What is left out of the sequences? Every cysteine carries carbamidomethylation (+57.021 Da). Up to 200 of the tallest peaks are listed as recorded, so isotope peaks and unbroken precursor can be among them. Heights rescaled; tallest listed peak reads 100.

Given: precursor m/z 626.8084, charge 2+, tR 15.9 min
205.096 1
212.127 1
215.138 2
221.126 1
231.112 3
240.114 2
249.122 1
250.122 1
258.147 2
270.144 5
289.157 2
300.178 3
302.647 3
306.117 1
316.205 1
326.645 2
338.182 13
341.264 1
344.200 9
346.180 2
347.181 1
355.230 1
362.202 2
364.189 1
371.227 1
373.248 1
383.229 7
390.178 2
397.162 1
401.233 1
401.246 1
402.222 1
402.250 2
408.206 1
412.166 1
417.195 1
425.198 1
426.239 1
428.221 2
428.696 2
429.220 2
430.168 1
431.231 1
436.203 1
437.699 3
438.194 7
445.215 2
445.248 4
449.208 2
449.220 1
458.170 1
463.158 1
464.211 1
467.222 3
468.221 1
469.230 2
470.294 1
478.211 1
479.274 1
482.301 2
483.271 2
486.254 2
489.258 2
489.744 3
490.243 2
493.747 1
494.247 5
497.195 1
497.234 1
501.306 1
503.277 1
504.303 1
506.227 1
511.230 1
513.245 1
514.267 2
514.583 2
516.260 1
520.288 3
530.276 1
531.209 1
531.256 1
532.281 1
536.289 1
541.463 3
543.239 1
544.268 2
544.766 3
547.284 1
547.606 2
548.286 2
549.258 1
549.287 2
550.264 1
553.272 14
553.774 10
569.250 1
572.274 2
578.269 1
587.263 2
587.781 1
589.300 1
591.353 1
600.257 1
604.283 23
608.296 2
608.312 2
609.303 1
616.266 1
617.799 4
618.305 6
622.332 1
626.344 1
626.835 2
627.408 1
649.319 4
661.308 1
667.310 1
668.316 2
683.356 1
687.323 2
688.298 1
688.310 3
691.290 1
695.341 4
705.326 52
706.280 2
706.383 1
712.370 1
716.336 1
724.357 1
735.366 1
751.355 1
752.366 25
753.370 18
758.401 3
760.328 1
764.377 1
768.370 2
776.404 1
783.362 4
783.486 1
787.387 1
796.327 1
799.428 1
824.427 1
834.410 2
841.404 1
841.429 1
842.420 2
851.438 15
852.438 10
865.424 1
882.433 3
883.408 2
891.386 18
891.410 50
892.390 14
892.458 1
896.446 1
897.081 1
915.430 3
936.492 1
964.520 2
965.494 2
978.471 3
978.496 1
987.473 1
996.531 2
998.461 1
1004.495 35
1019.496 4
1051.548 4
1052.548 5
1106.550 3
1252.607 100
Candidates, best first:
#1 FTLWTHEYR [0.99]
Theoretical neutral mass: 1251.6037 Da | Backbone bonds with an ion: 7 of 8 | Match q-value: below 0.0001
Peaks accounted for:
int. TL 215.138
a2 221.126
b2-H2O 231.112
b2 249.122
y4^2+ 302.647
y2 338.182
b3-H2O 344.200
b3 362.202
y6-NH3^2+ 437.699
y3-H2O 449.220
y3 467.222
y3 13C 468.221
y7-H2O^2+ 493.747
y7-NH3^2+ 494.247
a4 520.288
b4-H2O 530.276
y8-H2O^2+ 544.268
y8-NH3^2+ 544.766
b4 548.286
y8^2+ 553.272
y8^2+ 13C 553.774
y4-NH3 587.263
y4 604.283
p-H2O^2+ 617.799
p-NH3^2+ 618.305
y5-H2O 687.323
y5-NH3 688.310
y5 705.326
b6-H2O 768.370
y6 891.410
b7 915.430
y7-NH3 987.473
y7 1004.495
p 1252.607

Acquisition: Sample organism: Saccharomyces cerevisiae. Sample details: strain: BY4741; material: isolated vacuoles; genotype: vps35 deletion; time: stationary phase. The proteins were cleaved with trypsin. Spectra were acquired on timsTOF Pro.